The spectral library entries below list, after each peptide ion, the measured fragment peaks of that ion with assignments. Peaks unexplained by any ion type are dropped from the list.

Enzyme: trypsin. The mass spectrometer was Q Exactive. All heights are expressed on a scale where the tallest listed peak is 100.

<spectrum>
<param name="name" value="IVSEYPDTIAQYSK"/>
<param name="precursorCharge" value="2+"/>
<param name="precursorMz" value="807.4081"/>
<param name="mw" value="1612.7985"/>
<mass_to_charge>1401.653 1185.578 1022.516 1004.512 925.467 810.438 709.389 626.315 596.305 525.267 508.242 507.259 498.258 429.236 427.219 411.224 397.208 380.146 314.135 300.193 296.125 282.181 234.145 217.082 213.160 200.104 189.087 185.165 147.113 136.076 129.103</mass_to_charge>
<rel>28 22 100 7 11 12 6 8 29 7 4 4 4 5 3 5 12 14 9 8 6 5 5 15 22 4 4 34 3 16 8</rel>
<annotation>"y12" "y10" "y9" "y9-18" "y8" "y7" "y6" "int(PDTIAQ)" "y5" "y4" "y4-17" "y4-18" "int(PDTIA)" "b4" "int(PDTI)" "b4-18" "y3" "int(SEY)" "int(PDT)" "b3" "int(PDT-18)" "b3-18" "y2" "int(SE)" "b2" "int(AQ)" "int(SE-28)" "a2" "y1" "Imm-Y" "y1-18"</annotation>
</spectrum>
Posterior probability: 0.99

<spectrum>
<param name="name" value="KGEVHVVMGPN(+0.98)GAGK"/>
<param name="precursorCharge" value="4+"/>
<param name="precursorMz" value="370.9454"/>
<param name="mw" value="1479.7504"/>
<mass_to_charge>650.362 633.336 551.293 534.267 523.300 447.220 414.236 375.220 332.193 275.172 267.637 204.134 186.124 147.113 130.087 129.102 110.072 104.053 84.081 72.082 70.066</mass_to_charge>
<rel>32 6 71 4 11 16 7 5 18 6 5 17 7 9 5 29 9 9 29 82 100</rel>
<annotation>"b6" "b6-17" "b5" "y11(2+)" "a5" "y5" "b4" "b7(2+)" "y4" "y3" "b5-17(2+)" "y2" "b2" "y1" "y1-17" "y1-18" "Imm-H" "Imm-M" "Imm-K-17" "Imm-V" "Imm-P"</annotation>
</spectrum>
Posterior probability: 0.98

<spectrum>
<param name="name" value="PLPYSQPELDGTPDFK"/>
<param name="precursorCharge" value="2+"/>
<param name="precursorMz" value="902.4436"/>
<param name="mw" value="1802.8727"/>
<mass_to_charge>1118.540 779.351 664.329 506.258 476.212 455.213 409.207 348.156 340.183 294.180 261.122 233.128 213.086 211.143 183.149 173.056 147.112 136.076 130.086 129.102 120.079</mass_to_charge>
<rel>100 17 20 72 18 14 11 21 11 63 46 95 14 36 69 8 25 16 9 31 35</rel>
<annotation>"y10" "y7" "y6" "y4" "int(PYSQ)" "int(PELD)" "y3" "int(PYS)" "int(PEL)" "y2" "int(PY)" "int(PY-28)" "int(PD)" "b2" "a2" "int(DG)" "y1" "Imm-Y" "y1-17" "y1-18" "Imm-F"</annotation>
</spectrum>
Posterior probability: 0.99

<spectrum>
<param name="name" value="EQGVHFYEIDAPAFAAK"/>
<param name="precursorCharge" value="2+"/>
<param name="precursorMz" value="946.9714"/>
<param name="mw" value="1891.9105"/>
<mass_to_charge>1479.722 1457.673 1342.669 1289.584 1271.572 1218.546 1200.538 1195.603 1103.519 990.432 972.417 861.390 843.379 790.413 698.327 680.317 675.384 604.346 551.258 533.248 436.257 387.204 316.167 297.120 289.188 285.135 218.150 147.113</mass_to_charge>
<rel>23 15 55 100 52 51 45 64 21 31 38 18 21 17 29 15 49 69 31 41 30 20 20 21 30 22 27 20</rel>
<annotation>"y13" "b13" "y12" "b11" "b11-18" "b10" "b10-18" "y11" "b9" "b8" "b8-18" "b7" "b7-18" "y8" "b6" "b6-18" "y7" "y6" "b5" "b5-18" "y4" "int(APAF)" "int(PAF)" "b3-18" "y3" "int(HF)" "y2" "y1"</annotation>
</spectrum>
Posterior probability: 0.90